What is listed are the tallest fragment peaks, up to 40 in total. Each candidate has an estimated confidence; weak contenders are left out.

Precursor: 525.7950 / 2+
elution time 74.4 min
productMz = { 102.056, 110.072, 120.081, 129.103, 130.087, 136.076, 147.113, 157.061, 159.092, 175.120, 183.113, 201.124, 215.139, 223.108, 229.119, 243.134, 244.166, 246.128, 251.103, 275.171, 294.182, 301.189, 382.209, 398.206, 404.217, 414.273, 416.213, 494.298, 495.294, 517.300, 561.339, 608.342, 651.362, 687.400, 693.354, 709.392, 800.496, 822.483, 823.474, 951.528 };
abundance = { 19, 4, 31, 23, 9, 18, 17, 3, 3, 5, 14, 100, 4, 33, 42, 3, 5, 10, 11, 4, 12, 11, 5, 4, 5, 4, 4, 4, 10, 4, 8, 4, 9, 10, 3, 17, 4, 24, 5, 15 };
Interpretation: VELTNSLFK
Confidence: secure, 99%
Modifications: none | Error: -0.3 ppm | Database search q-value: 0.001 | Source protein: Junction plakoglobin (JUP, P14923) | Taxon: Homo sapiens | Observed mass: 1049.575 Da | Peptide ends: one end was not made by the enzyme | Residues the ladder does not order: V1-E2, S6-L7
Marked peaks:
  102.056 imm(E)
  120.081 imm(F)
  129.103 y(1)-H2O
  130.087 y(1)-NH3
  147.113 y(1)
  201.124 a(2)
  215.139 int. LT
  229.119 b(2)
  243.134 int. EL
  294.182 y(2)
  416.213 int. LTNS
  494.298 y(4)
  608.342 y(5)
  709.392 y(6)
  822.483 y(7)

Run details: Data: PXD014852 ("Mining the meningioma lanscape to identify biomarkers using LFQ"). organism=Homo sapiens. Proteins were digested with trypsin. Recorded with HCD fragmentation (instrument: Q Exactive).